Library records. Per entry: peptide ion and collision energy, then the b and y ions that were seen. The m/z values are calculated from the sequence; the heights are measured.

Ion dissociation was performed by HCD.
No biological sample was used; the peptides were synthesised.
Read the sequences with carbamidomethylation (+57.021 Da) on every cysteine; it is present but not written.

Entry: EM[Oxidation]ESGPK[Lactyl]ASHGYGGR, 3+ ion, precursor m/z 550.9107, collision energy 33
    mz[175.1190] = 9 y(1)+
    mz[232.1404] = 2 y(2)+
    mz[277.0853] = 14 b(2)+
    mz[289.1619] = 10 y(3)+
    mz[323.6564] = 15 y(6)++
    mz[367.1725] = 12 y(7)++
    mz[402.6910] = 22 y(8)++
    mz[406.1279] = 2 b(3)+
    mz[452.2252] = 11 y(4)+
    mz[502.7491] = 19 y(9)++
    mz[509.2467] = 46 y(5)+
    mz[551.2755] = 76 y(10)++
    mz[579.7861] = 100 y(11)++
    mz[600.2535] = 2 b(11)++
    mz[623.3022] = 64 y(12)++
    mz[646.3056] = 30 y(6)+
    mz[687.8235] = 36 y(13)++
    mz[733.3376] = 47 y(7)+
    mz[804.3748] = 50 y(8)+
    mz[1004.4908] = 13 y(9)+
    mz[1101.5436] = 4 y(10)+

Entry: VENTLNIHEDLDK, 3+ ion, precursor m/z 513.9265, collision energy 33
    mz[147.1128] = 70 y(1)+
    mz[229.1183] = 77 b(2)+
    mz[262.1397] = 38 y(2)+
    mz[343.1612] = 12 b(3)+
    mz[375.2238] = 29 y(3)+
    mz[435.2218] = 10 y(7)++
    mz[490.2508] = 30 y(4)+
    mz[492.2433] = 27 y(8)++
    mz[548.7853] = 20 y(9)++
    mz[583.2778] = 6 b(10)++
    mz[599.3091] = 23 y(10)++
    mz[619.2933] = 35 y(5)+
    mz[656.3306] = 21 y(11)++
    mz[720.8519] = 10 y(12)++
    mz[756.3522] = 100 y(6)+
    mz[869.4363] = 50 y(7)+
    mz[983.4792] = 98 y(8)+
    mz[1096.5634] = 39 y(9)+
    mz[1165.5483] = 8 b(10)+
    mz[1197.6110] = 10 y(10)+

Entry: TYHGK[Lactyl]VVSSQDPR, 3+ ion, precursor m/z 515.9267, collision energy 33
    mz[175.1190] = 15 y(1)+
    mz[272.1717] = 31 y(2)+
    mz[330.1610] = 5 b(5)++
    mz[402.1772] = 3 b(3)+
    mz[515.2573] = 11 y(4)+
    mz[516.2615] = 100 b(9)++
    mz[544.2908] = 2 y(9)++
    mz[602.2892] = 3 y(5)+
    mz[641.3309] = 14 y(11)++
    mz[659.3148] = 6 b(5)+
    mz[689.3213] = 8 y(6)+
    mz[758.3832] = 7 b(6)+
    mz[788.3897] = 3 y(7)+

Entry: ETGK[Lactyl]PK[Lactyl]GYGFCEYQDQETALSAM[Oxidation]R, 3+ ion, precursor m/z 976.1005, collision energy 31
    mz[175.1190] = 100 y(1)+
    mz[231.0975] = 3 b(2)+
    mz[297.1574] = 6 y(5)++
    mz[322.1544] = 22 y(2)+
    mz[393.1915] = 27 y(3)+
    mz[480.2235] = 66 y(4)+
    mz[488.2351] = 23 b(4)+
    mz[503.2480] = 2 b(8)++
    mz[569.2639] = 2 y(10)++
    mz[585.2878] = 2 b(5)+
    mz[593.3076] = 24 y(5)+
    mz[664.3447] = 33 y(6)+
    mz[765.3923] = 24 y(7)+
    mz[779.3461] = 25 y(13)++
    mz[785.4039] = 31 b(6)+
    mz[894.4349] = 24 y(8)+
    mz[1016.9333] = 3 b(16)++
    mz[1022.4935] = 10 y(9)+
    mz[1062.5103] = 3 b(9)+
    mz[1137.5205] = 25 y(10)+
    mz[1209.5786] = 6 b(10)+
    mz[1265.5791] = 5 y(11)+
    mz[1303.0736] = 2 b(22)++
    mz[1399.1259] = 3 y(23)++
    mz[1428.6423] = 9 y(12)+

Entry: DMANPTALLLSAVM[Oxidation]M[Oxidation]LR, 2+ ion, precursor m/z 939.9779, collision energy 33
    mz[175.1190] = 34 y(1)+
    mz[247.0747] = 100 b(2)+
    mz[288.2030] = 8 y(2)+
    mz[318.1118] = 41 b(3)+
    mz[432.1548] = 17 b(4)+
    mz[435.2384] = 7 y(3)+
    mz[529.2075] = 3 b(5)+
    mz[582.2738] = 12 y(4)+
    mz[630.2552] = 2 b(6)+
    mz[681.3422] = 13 y(5)+
    mz[701.2923] = 11 b(7)+
    mz[724.4042] = 3 y(13)++
    mz[752.3793] = 25 y(6)+
    mz[814.3763] = 12 b(8)+
    mz[839.4114] = 58 y(7)+
    mz[882.4645] = 3 y(16)++
    mz[927.4604] = 7 b(9)+
    mz[952.4954] = 59 y(8)+
    mz[1065.5795] = 42 y(9)+
    mz[1178.6636] = 29 y(10)+
    mz[1249.7007] = 11 y(11)+
    mz[1350.7484] = 7 y(12)+
    mz[1447.8011] = 24 y(13)+
    mz[1561.8440] = 2 y(14)+

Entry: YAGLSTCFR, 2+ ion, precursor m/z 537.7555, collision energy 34
    mz[175.1190] = 14 y(1)+
    mz[235.1077] = 28 b(2)+
    mz[292.1292] = 27 b(3)+
    mz[322.1874] = 3 y(2)+
    mz[482.2180] = 5 y(3)+
    mz[583.2657] = 13 y(4)+
    mz[670.2977] = 62 y(5)+
    mz[783.3818] = 9 y(6)+
    mz[840.4033] = 100 y(7)+
    mz[911.4404] = 39 y(8)+

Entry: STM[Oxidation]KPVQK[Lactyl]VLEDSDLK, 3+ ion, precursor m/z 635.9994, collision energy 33
    mz[147.1128] = 12 y(1)+
    mz[189.0870] = 12 b(2)+
    mz[260.1969] = 31 y(2)+
    mz[330.6729] = 1 b(6)++
    mz[336.1224] = 5 b(3)+
    mz[375.2238] = 6 y(3)+
    mz[394.7022] = 1 b(7)++
    mz[410.2083] = 2 y(7)++
    mz[459.7426] = 1 y(8)++
    mz[462.2558] = 21 y(4)+
    mz[464.2173] = 5 b(4)+
    mz[494.7602] = 18 b(8)++
    mz[544.2944] = 1 b(9)++
    mz[559.8006] = 1 y(9)++
    mz[561.2701] = 1 b(5)+
    mz[577.2828] = 27 y(5)+
    mz[623.8299] = 1 y(10)++
    mz[660.3385] = 9 b(6)+
    mz[665.3578] = 1 b(11)++
    mz[706.3254] = 46 y(6)+
    mz[721.8905] = 5 y(12)++
    mz[785.9380] = 6 y(13)++
    mz[788.3971] = 17 b(7)+
    mz[819.4094] = 100 y(7)+
    mz[859.4557] = 4 y(14)++
    mz[918.4778] = 43 y(8)+
    mz[988.5132] = 13 b(8)+
    mz[1087.5817] = 5 b(9)+
    mz[1118.5940] = 16 y(9)+
    mz[1200.6656] = 1 b(10)+
    mz[1246.6525] = 3 y(10)+
    mz[1345.7209] = 1 y(11)+
    mz[1442.7737] = 10 y(12)+

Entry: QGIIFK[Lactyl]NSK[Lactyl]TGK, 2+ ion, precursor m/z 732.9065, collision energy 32
    mz[147.1128] = 15 y(1)+
    mz[186.0873] = 55 b(2)+
    mz[204.1343] = 25 y(2)+
    mz[299.1714] = 100 b(3)+
    mz[305.1819] = 37 y(3)+
    mz[353.6901] = 1 y(6)++
    mz[412.2554] = 8 b(4)+
    mz[453.7482] = 1 y(7)++
    mz[480.7611] = 1 b(8)++
    mz[505.2980] = 15 y(4)+
    mz[527.2824] = 19 y(8)++
    mz[559.3239] = 2 b(5)+
    mz[580.8192] = 1 b(9)++
    mz[583.8244] = 3 y(9)++
    mz[592.3301] = 22 y(5)+
    mz[640.3665] = 1 y(10)++
    mz[706.3730] = 54 y(6)+
    mz[759.4399] = 1 b(6)+
    mz[873.4828] = 1 b(7)+
    mz[906.4891] = 59 y(7)+
    mz[960.5149] = 5 b(8)+
    mz[1053.5575] = 86 y(8)+
    mz[1166.6416] = 53 y(9)+
    mz[1279.7256] = 4 y(10)+
    mz[1318.7002] = 1 b(11)+
    mz[1336.7471] = 6 y(11)+

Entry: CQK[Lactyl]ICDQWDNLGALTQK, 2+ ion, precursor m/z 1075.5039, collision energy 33
    mz[147.1128] = 27 y(1)+
    mz[275.1714] = 27 y(2)+
    mz[376.2191] = 85 y(3)+
    mz[489.3031] = 54 y(4)+
    mz[560.3402] = 25 y(5)+
    mz[617.3617] = 100 y(6)+
    mz[730.4457] = 31 y(7)+
    mz[844.4887] = 39 y(8)+
    mz[959.5156] = 28 y(9)+
    mz[1145.5950] = 30 y(10)+
    mz[1273.6536] = 15 y(11)+
    mz[1388.6804] = 12 y(12)+

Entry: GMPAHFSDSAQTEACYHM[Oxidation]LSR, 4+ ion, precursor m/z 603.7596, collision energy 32
    mz[175.1190] = 96 y(1)+
    mz[189.0692] = 100 b(2)+
    mz[262.1510] = 65 y(2)+
    mz[286.1220] = 1 b(3)+
    mz[330.1683] = 53 y(5)++
    mz[357.1591] = 13 b(4)+
    mz[375.2350] = 24 y(3)+
    mz[411.7000] = 28 y(6)++
    mz[422.1763] = 5 b(8)++
    mz[465.6924] = 6 b(9)++
    mz[471.2079] = 10 y(11)+++
    mz[494.2180] = 9 b(5)+
    mz[501.2109] = 3 b(10)++
    mz[522.2704] = 48 y(4)+
    mz[527.2339] = 8 y(8)++
    mz[562.2400] = 1 y(14)+++
    mz[565.2402] = 7 b(11)++
    mz[615.7640] = 12 b(12)++
    mz[641.2864] = 20 b(6)+
    mz[659.3293] = 57 y(5)+
    mz[680.2853] = 7 b(13)++
    mz[728.3185] = 4 b(7)+
    mz[795.8192] = 3 b(15)++
    mz[822.3927] = 37 y(6)+
    mz[842.8563] = 20 y(14)++
    mz[843.3454] = 26 b(8)+
    mz[930.3774] = 17 b(9)+
    mz[959.9066] = 10 y(16)++
    mz[1001.4146] = 24 b(10)+
    mz[1053.4604] = 1 y(8)+
    mz[1129.4731] = 12 b(11)+

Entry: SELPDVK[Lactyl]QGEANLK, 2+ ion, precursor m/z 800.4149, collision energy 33
    mz[147.1128] = 34 y(1)+
    mz[217.0819] = 88 b(2)+
    mz[260.1969] = 11 y(2)+
    mz[330.1660] = 16 b(3)+
    mz[374.2398] = 7 y(3)+
    mz[445.2769] = 17 y(4)+
    mz[480.2614] = 5 y(8)++
    mz[574.3195] = 9 y(5)+
    mz[631.3409] = 38 y(6)+
    mz[635.8355] = 100 y(11)++
    mz[692.3776] = 12 y(12)++
    mz[759.3995] = 22 y(7)+
    mz[959.5156] = 41 y(8)+
    mz[1058.5841] = 22 y(9)+
    mz[1173.6110] = 20 y(10)+
    mz[1270.6637] = 86 y(11)+

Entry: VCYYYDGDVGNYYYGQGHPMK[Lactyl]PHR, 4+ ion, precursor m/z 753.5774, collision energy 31
    mz[175.1190] = 100 y(1)+
    mz[205.1190] = 1 y(3)++
    mz[312.1779] = 2 y(2)+
    mz[387.1978] = 40 y(9)+++
    mz[406.2050] = 3 y(10)+++
    mz[409.2306] = 26 y(3)+
    mz[419.2236] = 6 y(6)++
    mz[487.7531] = 1 y(7)++
    mz[516.2638] = 8 y(8)++
    mz[580.2931] = 2 y(9)++
    mz[608.8038] = 17 y(10)++
    mz[609.3467] = 1 y(4)+
    mz[626.2898] = 5 y(15)+++
    mz[690.3355] = 27 y(11)++
    mz[697.6549] = 1 y(17)+++
    mz[771.8672] = 26 y(12)++
    mz[837.4399] = 39 y(6)+
    mz[853.3988] = 9 y(13)++
    mz[921.3447] = 2 b(7)+
    mz[938.9310] = 6 y(15)++
    mz[946.3968] = 1 b(23)+++
    mz[974.4989] = 13 y(7)+
    mz[988.4652] = 1 y(16)++
    mz[1031.5204] = 7 y(8)+
    mz[1074.4894] = 1 y(18)++
    mz[1132.0029] = 2 y(19)++
    mz[1159.5790] = 3 y(9)+
    mz[1216.6003] = 5 y(10)+
    mz[1379.6637] = 2 y(11)+
    mz[1542.7271] = 1 y(12)+